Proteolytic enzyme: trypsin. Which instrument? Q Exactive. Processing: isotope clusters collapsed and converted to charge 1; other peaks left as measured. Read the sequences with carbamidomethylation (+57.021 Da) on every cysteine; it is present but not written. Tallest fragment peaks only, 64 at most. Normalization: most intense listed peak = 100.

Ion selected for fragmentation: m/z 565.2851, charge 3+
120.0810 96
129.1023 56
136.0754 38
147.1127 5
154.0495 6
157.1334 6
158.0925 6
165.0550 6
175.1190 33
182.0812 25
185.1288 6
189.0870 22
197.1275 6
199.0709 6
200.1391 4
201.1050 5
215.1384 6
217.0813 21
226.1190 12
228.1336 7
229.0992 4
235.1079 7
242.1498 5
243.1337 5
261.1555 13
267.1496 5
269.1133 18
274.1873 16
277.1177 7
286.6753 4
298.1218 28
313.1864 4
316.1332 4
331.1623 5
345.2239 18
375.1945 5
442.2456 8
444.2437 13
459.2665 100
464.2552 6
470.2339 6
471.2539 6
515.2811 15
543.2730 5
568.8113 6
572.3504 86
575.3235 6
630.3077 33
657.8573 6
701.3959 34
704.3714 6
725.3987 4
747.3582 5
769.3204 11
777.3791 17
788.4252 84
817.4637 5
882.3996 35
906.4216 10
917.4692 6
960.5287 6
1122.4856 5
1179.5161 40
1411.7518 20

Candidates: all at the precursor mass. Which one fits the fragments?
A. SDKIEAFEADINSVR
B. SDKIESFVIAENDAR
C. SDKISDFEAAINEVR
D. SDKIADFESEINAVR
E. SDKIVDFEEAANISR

Answer: D
Number of matched b and y ions: 4 for A, 3 for B, 5 for C, 16 for D and 3 for E.

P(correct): 99%
Annotated peaks: imm F at 120.0810, int(IA-28) at 157.1334, y1-17 at 158.0925, y1 at 175.1190, int(IA) at 185.1288, int(ES-28) at 189.0870, int(ES-18) at 199.0709, int(IN-28) at 200.1391, int(EI-28) at 215.1384, int(ES) at 217.0813, int(IN) at 228.1336, int(EI) at 243.1337, y2 at 274.1873, int(FE) at 277.1177, y5^2+ at 286.6753, b3 at 331.1623, y3 at 345.2239, y4-17 at 442.2456, b4 at 444.2437, y4 at 459.2665, b5 at 515.2811, y5 at 572.3504, b6 at 630.3077, y6 at 701.3959, b7 at 777.3791, y7 at 788.4252, b8 at 906.4216, y8 at 917.4692, b10 at 1122.4856